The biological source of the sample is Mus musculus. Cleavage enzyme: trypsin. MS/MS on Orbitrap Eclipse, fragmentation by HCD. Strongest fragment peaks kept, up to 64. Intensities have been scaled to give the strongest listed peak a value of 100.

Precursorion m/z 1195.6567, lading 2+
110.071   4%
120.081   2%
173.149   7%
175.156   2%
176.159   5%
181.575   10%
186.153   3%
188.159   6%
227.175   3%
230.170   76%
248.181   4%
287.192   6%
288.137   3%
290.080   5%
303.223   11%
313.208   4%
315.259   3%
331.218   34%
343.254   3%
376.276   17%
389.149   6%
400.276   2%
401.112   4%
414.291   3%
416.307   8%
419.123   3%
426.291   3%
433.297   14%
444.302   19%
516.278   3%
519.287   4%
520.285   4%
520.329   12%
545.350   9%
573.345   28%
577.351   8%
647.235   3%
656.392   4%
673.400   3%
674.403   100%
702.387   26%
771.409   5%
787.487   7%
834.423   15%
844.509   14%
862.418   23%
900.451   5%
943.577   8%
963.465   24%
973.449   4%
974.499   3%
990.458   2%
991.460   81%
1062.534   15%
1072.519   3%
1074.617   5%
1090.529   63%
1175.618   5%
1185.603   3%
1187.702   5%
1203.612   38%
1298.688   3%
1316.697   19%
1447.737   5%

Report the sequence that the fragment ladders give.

Since the precursor at m/z 1195.6567 has charge 2+, its neutral mass is 2389.299 Da.

Take water plus a proton (19.018) as the start and read the y series from the C-terminus:
y1 376.276: +357.258 = K(+229.16)
y2 433.297: +57.021 = G
y3 520.329: +87.032 = S
y4 577.351: +57.022 = G
y5 674.403: +97.052 = P
y6 787.487: +113.084 = L/I
y7 844.509: +57.022 = G
y8 943.577: +99.068 = V
y9 1074.617: +131.040 = M
y10 1187.702: +113.085 = L/I
How far from the last y ion to MH+? 1202.60 = a gap (residues unknown)

The b ladder begins at 1.007 (a proton) and is read from the N-terminus:
b1 331.218: +330.211 = T with the terminal +229.16
b2 444.302: +113.084 = L/I
b3 573.345: +129.043 = E
b4 702.387: +129.042 = E
b5 862.418: +160.031 = C(+57.02)
b6 991.460: +129.042 = E
b7 1090.529: +99.069 = V
b8 1203.612: +113.083 = L/I
b9 1316.697: +113.085 = L/I
b10 1447.737: +131.040 = M

Sequence matched: [TMT6plex]-TIEEC[Carbamidomethyl]EVILMVGLPGSGK[TMT6plex] (theoretical mass 2389.300 Da). The mass differences alone cannot distinguish L from I.

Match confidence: firm, 99%
Assigned peaks: {"int. IL": 227.18, "intact tag": 230.17, "int. MVG": 288.14, "int. EC[Carbamidomethyl]": 290.08, "a1": 303.22, "b1": 331.22, "y1": 376.28, "int. C[Carbamidomethyl]EV": 389.15, "int. EEC[Carbamidomethyl]-H2O": 401.11, "a2": 416.31, "int. EEC[Carbamidomethyl]": 419.12, "b2-H2O": 426.29, "y2": 433.30, "b2": 444.30, "y3": 520.33, "a3": 545.35, "b3": 573.35, "y4": 577.35, "y5-H2O": 656.39, "y5": 674.40, "b4": 702.39, "y6": 787.49, "a5": 834.42, "y7": 844.51, "b5": 862.42, "y8": 943.58, "a6": 963.47, "b6-H2O": 973.45, "b6": 991.46, "a7": 1062.53, "b7-H2O": 1072.52, "y9": 1074.62, "b7": 1090.53, "a8": 1175.62, "b8-H2O": 1185.60, "y10": 1187.70, "b8": 1203.61, "b9-H2O": 1298.69, "b9": 1316.70, "b10": 1447.74}